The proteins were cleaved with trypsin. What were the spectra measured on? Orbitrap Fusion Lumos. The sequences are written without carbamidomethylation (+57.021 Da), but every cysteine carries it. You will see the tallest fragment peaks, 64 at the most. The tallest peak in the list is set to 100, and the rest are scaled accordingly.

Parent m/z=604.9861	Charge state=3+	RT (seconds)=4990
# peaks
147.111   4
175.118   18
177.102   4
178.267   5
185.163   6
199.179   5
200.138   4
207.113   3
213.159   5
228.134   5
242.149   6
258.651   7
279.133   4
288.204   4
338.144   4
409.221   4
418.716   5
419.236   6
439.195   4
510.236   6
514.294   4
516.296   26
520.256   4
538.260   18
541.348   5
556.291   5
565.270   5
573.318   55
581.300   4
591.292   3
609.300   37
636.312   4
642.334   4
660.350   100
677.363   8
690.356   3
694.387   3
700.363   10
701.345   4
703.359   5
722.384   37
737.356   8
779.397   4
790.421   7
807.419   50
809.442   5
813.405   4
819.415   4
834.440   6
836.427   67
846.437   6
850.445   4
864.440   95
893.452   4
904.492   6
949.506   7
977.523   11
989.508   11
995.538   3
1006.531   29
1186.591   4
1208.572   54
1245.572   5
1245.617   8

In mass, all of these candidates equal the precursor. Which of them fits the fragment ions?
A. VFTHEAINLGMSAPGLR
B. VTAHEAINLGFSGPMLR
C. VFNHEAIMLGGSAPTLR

The answer is B, VTAHEAINLGFSGPMLR. b and y ion matches: 2 for A, 17 for B and 2 for C.

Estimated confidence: 99%
Interpreted peaks: 175.12 y_1; 288.20 y_2; 516.30 y_4; 258.65 y_4²⁺; 573.32 y_5; 660.35 y_6; 807.42 y_7; 864.44 y_8; 977.52 y_9; 409.22 b_4; 538.26 b_5; 609.30 b_6; 722.38 b_7; 836.43 b_8; 418.72 b_8²⁺; 949.51 b_9; 1006.53 b_10; 556.29 y_5-NH3; 642.33 y_6-H2O; 846.44 y_8-H2O; 520.26 b_5-H2O; 591.29 b_6-H2O; 989.51 b_10-NH3; 581.30 a_6; 694.39 a_7; 200.14 int. IN-CO; 228.13 int. IN; 338.14 int. AHE; 439.20 int. TAHE